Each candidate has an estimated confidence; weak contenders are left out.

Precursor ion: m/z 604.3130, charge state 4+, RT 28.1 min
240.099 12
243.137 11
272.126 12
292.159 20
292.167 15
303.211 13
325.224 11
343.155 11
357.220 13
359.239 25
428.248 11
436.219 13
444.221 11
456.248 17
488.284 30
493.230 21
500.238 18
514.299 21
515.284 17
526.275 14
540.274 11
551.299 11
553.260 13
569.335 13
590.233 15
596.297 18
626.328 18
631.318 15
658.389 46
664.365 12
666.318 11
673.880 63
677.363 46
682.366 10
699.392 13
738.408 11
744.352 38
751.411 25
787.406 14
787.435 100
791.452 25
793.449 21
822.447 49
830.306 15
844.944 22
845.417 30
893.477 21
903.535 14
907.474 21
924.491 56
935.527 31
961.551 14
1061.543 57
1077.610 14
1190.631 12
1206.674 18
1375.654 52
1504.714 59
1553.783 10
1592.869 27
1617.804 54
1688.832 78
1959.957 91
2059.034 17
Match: LLEVN[Deamidated]GVALQDAEHHEAVEALR, tentative, 50%; else LLEVNGVALQDAEHHEAVEALR at M+1, speculative, 5%; else none of these, tentative, 45%
The 1 Da shift has two readings: isotope or deamidation.
Explained peaks for the first candidate: 272.126 [internal VN[Deamidated]G]; 359.239 [y3]; 488.284 [y4]; 569.335 [y5-H2O]; 631.318 [y11^2]; 658.389 [y6]; 744.352 [y13-NH3^2]; 787.435 [y7]; 907.474 [y8-NH3]; 924.491 [y8]; 1061.543 [y9]; 1504.714 [y13]; 1617.804 [y14]; 1688.832 [y15]; 1959.957 [y18]; 2059.034 [y19]

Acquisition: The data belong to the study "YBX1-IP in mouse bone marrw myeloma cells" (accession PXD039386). The analysed material came from Mus musculus. Sample details: material: bone marrow myeloma cells; treatment: immunoprecipitation with anti-YBX1 antibody; extract: YBX1 immunoprecipitate, in-gel trypsin digest. Proteolysis: trypsin. Precursors were fragmented using CID; instrument: Q Exactive HF.